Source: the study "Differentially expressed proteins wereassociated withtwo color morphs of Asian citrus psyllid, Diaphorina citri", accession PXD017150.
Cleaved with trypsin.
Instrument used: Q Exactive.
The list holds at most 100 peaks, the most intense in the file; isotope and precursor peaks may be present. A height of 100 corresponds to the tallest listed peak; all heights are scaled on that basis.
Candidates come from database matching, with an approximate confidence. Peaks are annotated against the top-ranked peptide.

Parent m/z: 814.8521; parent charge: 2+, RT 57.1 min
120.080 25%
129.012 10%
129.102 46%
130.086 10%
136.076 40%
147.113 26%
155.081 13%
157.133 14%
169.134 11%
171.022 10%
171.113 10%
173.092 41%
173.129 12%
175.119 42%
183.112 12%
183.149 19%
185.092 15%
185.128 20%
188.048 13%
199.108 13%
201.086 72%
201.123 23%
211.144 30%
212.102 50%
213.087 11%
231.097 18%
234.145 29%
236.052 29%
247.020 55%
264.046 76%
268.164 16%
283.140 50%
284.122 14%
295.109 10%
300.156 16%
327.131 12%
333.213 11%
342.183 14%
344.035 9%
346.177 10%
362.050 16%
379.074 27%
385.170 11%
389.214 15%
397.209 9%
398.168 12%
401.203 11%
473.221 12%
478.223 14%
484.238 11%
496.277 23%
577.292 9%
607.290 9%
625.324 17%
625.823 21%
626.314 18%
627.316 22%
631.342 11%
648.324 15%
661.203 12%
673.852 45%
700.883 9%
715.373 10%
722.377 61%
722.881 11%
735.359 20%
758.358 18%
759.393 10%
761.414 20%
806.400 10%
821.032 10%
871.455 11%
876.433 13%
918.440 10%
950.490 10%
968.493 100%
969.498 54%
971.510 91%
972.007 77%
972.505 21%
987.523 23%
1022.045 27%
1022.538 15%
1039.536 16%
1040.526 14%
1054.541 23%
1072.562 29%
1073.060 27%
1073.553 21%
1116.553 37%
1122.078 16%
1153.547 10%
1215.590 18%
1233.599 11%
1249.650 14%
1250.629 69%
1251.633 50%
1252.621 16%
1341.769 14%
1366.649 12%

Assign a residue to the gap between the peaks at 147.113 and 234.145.
The step is 87.032; serine (S) has residue mass 87.032 and matches it.

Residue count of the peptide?
Its length is 14 residues.

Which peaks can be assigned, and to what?
147.113 -> y1, 234.145 -> y2, 333.213 -> y3, 496.277 -> y4, 627.316 -> y5, 758.358 -> y6, 968.493 -> y8, 1039.536 -> y9, 577.292 -> y10(2+), 1250.629 -> y11, 625.823 -> y11(2+), 264.046 -> b2, 379.074 -> b3, 661.203 -> b6, 129.102 -> y1-H2O, 130.086 -> y1-NH3, 950.490 -> y8-H2O, 1233.599 -> y11-NH3, 247.020 -> b2-NH3, 362.050 -> b3-NH3, 236.052 -> a2, 283.140 -> int. PNA, 327.131 -> int. DPN, 342.183 -> int. PLM, 398.168 -> int. DPNA, 735.359 -> int. PLMMYV, 136.076 -> Y immonium, 969.498 -> y8 M+1, 1251.633 -> y11 M+1

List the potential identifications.
NC[Methylthio]DPNAPLMMYVSK, probability 99%

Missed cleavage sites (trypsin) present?
No missed cleavages.